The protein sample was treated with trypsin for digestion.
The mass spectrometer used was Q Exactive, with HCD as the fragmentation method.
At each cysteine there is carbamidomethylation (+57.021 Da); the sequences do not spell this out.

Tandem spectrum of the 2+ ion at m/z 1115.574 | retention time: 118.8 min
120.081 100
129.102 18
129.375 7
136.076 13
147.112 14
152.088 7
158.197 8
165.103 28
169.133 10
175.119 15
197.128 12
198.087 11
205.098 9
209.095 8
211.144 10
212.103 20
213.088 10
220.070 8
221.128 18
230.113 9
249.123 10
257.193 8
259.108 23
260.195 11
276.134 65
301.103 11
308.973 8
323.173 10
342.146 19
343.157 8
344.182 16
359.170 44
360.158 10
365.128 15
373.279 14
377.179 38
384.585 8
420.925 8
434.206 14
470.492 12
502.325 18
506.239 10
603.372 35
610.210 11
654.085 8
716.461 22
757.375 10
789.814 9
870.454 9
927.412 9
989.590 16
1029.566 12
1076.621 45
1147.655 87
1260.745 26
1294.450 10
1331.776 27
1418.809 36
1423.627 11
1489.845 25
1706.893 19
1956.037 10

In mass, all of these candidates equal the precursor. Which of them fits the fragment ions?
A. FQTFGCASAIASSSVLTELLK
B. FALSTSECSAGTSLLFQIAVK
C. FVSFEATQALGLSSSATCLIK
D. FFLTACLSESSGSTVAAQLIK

Answer: A

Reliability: very strong
Annotated peaks: 147.112 -> y1 +K, 260.195 -> y2 +L, 373.279 -> y3 +L, 502.325 -> y4 +E, 603.372 -> y5 +T, 716.461 -> y6 +L, 989.590 -> y9 +SSV, 1076.621 -> y10 +S, 1147.655 -> y11 +A, 1260.745 -> y12 +I, 1331.776 -> y13 +A, 1418.809 -> y14 +S, 1489.845 -> y15 +A, 1706.893 -> y17 +GC, 276.134 -> b2 +FQ, 377.179 -> b3 +T, 129.102 -> y1-18, 259.108 -> b2-17, 359.170 -> b3-18, 360.158 -> b3-17, 506.239 -> b4-18, 205.098 -> internal-FG, 212.103 -> internal-QT-18, 221.128 -> internal-TF-28, 230.113 -> internal-QT, 249.123 -> internal-TF, 344.182 -> internal-LTE, 365.128 -> internal-FGC, 434.206 -> internal-QTFG, 120.081 -> imm. F